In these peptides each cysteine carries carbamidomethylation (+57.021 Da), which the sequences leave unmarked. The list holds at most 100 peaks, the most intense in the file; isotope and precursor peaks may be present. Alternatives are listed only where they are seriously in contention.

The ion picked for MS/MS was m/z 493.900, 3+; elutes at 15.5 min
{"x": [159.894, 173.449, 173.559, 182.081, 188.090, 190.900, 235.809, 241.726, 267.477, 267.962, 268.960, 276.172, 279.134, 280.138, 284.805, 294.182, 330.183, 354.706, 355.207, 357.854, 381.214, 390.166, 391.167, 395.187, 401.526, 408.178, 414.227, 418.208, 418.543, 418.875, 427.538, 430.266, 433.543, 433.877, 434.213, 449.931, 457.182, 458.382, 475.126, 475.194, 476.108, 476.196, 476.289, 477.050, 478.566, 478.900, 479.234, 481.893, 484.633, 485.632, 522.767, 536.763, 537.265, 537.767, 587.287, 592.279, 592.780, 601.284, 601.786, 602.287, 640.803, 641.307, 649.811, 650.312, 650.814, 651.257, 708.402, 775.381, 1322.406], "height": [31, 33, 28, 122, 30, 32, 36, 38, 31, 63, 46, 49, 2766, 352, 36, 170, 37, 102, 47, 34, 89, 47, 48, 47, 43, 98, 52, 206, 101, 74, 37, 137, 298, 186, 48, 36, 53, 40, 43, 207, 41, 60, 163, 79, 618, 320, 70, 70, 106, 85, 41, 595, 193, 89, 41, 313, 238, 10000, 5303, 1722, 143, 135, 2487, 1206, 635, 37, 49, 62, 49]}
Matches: {"VESHNHPSAIEPY": "80%"}
Neutral mass: 1478.678 Da
Fragment annotation: y1 at 182.081; y2 at 279.134; y2 isotope at 280.138; y3-18 at 390.166; y3 at 408.178; b10(2+) at 536.763; b10(2+) isotope at 537.265; b10(2+) 2nd isotope at 537.767; b11-18(2+) at 592.279; b11-18(2+) isotope at 592.780; b11(2+) at 601.284; b11(2+) isotope at 601.786; b11(2+) 2nd isotope at 602.287; b12-18(2+) at 640.803; b12-18(2+) isotope at 641.307; b12(2+) at 649.811; b12(2+) isotope at 650.312; b12(2+) 2nd isotope at 650.814

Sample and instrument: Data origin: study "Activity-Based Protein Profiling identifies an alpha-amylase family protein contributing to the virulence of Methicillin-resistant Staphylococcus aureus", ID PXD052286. Sample source (organism): Staphylococcus aureus. Live cells labelled with biotinylated probes (2 µM) or DMSO, lysed in RIPA, streptavidin enrichment, on-bead trypsin digestion, C18 cleanup; nanoLC C18 60 min gradient, Orbitrap Exploris 480 DDA Top20; Proteome Discoverer 2.5. The sample: strain: USA300 JE2; material: cells; medium: tryptic soy agar with 100 mM MgCl2; time: 24 h growth; extract: streptavidin enrichment of probe-labelled proteins. Digested with trypsin. Fragmentation mode: CID.